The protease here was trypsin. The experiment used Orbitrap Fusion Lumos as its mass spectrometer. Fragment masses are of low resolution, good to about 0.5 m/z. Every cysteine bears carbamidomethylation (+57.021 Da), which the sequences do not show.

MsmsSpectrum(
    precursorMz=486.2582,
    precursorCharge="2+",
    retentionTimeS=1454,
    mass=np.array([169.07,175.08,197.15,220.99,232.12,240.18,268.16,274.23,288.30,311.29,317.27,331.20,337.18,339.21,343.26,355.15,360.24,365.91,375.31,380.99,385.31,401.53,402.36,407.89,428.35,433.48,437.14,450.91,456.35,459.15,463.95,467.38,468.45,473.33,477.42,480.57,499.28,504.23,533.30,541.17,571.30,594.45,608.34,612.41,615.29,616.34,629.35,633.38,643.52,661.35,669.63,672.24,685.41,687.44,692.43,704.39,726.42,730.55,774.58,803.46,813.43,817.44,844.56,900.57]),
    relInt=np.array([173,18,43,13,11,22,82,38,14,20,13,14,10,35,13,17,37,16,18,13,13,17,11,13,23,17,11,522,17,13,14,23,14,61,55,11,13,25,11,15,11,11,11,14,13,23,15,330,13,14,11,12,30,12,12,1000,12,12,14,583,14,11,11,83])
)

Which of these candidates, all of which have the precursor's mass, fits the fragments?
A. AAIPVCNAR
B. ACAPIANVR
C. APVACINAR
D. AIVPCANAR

APVACINAR, labeled C. Matched b and y ions stand at 6 for A, 7 for B, 16 for C and 8 for D.

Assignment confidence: high, 99%
Fragment annotation: 169.07 = b2, 240.18 = a3, 268.16 = b3, 311.29 = a4, 339.21 = b4, 360.24 = y3, 450.91 = y8^2, 473.33 = y4, 477.42 = precursor-H2O^2, 616.34 = y5-NH3, 633.38 = y5, 704.39 = y6, 803.46 = y7, 900.57 = y8